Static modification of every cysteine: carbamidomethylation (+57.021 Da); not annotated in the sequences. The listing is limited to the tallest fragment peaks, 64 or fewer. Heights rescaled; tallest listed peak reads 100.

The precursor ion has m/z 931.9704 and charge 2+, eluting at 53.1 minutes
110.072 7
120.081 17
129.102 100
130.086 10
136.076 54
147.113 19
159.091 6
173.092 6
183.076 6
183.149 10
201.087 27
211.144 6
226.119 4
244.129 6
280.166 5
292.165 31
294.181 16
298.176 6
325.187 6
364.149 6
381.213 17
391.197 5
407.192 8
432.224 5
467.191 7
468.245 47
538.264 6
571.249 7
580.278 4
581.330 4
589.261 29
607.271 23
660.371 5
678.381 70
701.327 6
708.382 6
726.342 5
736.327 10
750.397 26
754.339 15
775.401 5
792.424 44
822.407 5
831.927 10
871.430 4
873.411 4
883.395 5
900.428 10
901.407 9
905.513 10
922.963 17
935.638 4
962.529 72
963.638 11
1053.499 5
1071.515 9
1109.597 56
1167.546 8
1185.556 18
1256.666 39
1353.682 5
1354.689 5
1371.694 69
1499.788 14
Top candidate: EAYKDFFGINPISSFK
Conf.: very high, 99%
Alternatives: none found
Molecular formula: C89H127N19O25
Calculated monoisotopic mass: 1861.9251 Da
Mass error: +0.6 ppm
Bonds covered: 14 of 15
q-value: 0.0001
Protein match: Sarcalumenin (SRL, Q86TD4)
Protein positions: 399-414
Taxon: Homo sapiens
Precursor neutral mass: 1861.926 Da
Order not shown by the fragments: E1-A2
Peak annotations: 129.102 y1-H2O, 962.529 y9, 678.381 y6, 1371.694 y12, 1109.597 y10, 136.076 imm Y, 468.245 y4, 792.424 y7, 1256.666 y11, 292.165 internal-YK, 589.261 b5-H2O, 201.087 b2, 750.397 y13²⁺, 607.271 b5, 147.113 y1, 1185.556 b10, 922.963 precursor-H2O²⁺, 381.213 y3, 120.081 imm F, 294.181 y2, 754.339 b6, 1499.788 y13, 736.327 b6-H2O, 831.927 y14²⁺, 905.513 y8, 183.149 internal-PI-CO, 130.086 y1-NH3, 1071.515 b9, 901.407 b7, 407.192 internal-YKD, 1167.546 b10-H2O, 467.191 internal-DFFG, 173.092 a2, 183.076 b2-H2O, 364.149 b3, 298.176 internal-PIS, 538.264 internal-KDFF, 211.144 internal-PI, 244.129 internal-KD, 325.187 internal-INP, 726.342 a6, 1053.499 b9-H2O, 883.395 b7-H2O, 280.166 internal-PIS-H2O, 775.401 y7-NH3, 1354.689 y12-H2O M+1, 391.197 internal-KDF, 660.371 y6-H2O, 432.224 internal-FGIN, 1353.682 y12-H2O, 873.411 a7, 581.330 y5

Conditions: Sample origin: Homo sapiens. Protease: trypsin. The measurements used Q Exactive as the mass spectrometer and HCD for fragmentation.